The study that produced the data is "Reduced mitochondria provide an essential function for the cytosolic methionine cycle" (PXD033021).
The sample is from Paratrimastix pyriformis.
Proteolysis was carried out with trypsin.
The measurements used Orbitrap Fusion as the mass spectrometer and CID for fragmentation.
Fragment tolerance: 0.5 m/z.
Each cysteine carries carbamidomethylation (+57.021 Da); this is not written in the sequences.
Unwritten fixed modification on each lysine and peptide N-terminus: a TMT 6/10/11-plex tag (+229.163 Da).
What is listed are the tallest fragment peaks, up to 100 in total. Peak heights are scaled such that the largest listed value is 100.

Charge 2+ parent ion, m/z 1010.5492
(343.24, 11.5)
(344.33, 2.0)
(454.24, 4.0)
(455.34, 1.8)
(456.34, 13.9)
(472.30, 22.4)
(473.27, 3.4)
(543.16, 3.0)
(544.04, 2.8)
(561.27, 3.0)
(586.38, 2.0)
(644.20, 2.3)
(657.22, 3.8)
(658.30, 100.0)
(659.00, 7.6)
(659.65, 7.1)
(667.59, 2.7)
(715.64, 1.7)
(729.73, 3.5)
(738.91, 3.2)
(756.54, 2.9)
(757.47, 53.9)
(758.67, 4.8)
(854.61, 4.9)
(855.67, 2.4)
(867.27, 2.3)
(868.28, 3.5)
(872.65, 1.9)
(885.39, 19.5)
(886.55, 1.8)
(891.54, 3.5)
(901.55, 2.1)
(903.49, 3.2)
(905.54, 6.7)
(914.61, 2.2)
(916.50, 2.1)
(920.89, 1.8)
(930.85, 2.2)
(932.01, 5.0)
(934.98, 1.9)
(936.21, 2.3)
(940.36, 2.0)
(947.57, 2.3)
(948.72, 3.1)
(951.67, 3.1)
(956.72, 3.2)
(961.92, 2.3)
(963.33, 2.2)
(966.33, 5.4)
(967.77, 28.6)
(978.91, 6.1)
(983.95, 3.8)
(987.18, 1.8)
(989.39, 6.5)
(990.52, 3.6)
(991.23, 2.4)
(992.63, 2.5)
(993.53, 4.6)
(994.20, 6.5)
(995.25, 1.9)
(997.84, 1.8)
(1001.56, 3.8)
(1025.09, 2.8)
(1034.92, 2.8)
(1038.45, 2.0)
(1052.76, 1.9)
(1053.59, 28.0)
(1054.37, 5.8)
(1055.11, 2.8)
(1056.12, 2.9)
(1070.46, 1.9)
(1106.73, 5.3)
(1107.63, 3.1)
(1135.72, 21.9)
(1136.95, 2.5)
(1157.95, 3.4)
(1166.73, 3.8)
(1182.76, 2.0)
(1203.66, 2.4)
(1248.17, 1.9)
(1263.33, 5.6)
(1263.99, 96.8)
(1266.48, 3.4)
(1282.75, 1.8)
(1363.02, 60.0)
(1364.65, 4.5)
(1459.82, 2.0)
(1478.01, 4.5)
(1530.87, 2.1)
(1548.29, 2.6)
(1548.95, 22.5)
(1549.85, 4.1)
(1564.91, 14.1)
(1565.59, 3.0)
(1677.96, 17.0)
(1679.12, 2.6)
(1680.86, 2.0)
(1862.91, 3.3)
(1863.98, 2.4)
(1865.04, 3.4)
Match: LLSDVPLPAPGSGDEPAR
Estimated confidence: firm
Other candidates: nothing close
Mods: only the fixed ones
Calculated monoisotopic mass: 2019.0840 Da
Mass error: -0.1 ppm
Explained intensity: 69%
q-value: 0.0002
Order not fixed by the main ion series: L1-L2, S3-D4, P8-A9, P10-S12, G13-D14, E15-R18
Identified fragments: y3 or b1 343.24, y4-H2O 454.24, b2 456.34, y4 472.30, y4 isotope 473.27, y6 644.20, b4 658.30, b5 757.47, b6 854.61, b6 isotope 855.67, y9 885.39, y9 isotope 886.55, b7 967.77, y11 1053.59, b9 1135.72, y12 1166.73, y13 1263.99, y14 1363.02, y15-H2O 1459.82, b14-H2O 1530.87, b14 1548.95, b14 isotope 1549.85, y16 1564.91, y17 or b15 1677.96